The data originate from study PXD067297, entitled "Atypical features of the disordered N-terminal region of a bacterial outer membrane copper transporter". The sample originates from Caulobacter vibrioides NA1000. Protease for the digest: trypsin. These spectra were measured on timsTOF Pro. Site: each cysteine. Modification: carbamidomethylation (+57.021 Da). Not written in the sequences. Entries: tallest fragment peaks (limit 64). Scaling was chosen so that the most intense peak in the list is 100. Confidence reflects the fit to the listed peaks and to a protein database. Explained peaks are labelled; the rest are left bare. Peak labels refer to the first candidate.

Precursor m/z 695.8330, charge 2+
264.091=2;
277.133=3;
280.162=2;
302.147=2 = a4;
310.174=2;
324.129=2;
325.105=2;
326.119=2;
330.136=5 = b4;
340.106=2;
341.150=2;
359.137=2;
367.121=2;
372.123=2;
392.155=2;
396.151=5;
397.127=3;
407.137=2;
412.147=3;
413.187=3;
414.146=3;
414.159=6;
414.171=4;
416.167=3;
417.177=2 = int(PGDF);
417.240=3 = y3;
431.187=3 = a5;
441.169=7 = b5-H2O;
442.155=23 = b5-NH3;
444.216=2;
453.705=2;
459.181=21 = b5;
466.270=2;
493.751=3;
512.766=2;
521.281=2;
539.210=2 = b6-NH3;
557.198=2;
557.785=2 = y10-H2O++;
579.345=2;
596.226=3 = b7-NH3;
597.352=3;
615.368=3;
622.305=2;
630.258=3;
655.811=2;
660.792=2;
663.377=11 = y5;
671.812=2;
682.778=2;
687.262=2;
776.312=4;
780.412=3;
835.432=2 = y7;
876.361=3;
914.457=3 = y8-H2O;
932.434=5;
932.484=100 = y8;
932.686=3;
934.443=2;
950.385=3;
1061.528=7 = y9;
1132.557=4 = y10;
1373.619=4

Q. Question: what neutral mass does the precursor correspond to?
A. The expression (m/z − 1.00728) × 2 evaluates to 1389.651 Da.

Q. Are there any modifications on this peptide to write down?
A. None.

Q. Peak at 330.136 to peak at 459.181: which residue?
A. The distance between the peaks is 129.045, which fits the residue mass of glutamate (E), 129.043.

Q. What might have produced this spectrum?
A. GSNAEPGDFVIER
ID confidence: 99%

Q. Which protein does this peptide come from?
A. ferredoxin--NADP(+) reductase (CCNA_03314, A0A0H3CCT2), residues 294 to 306.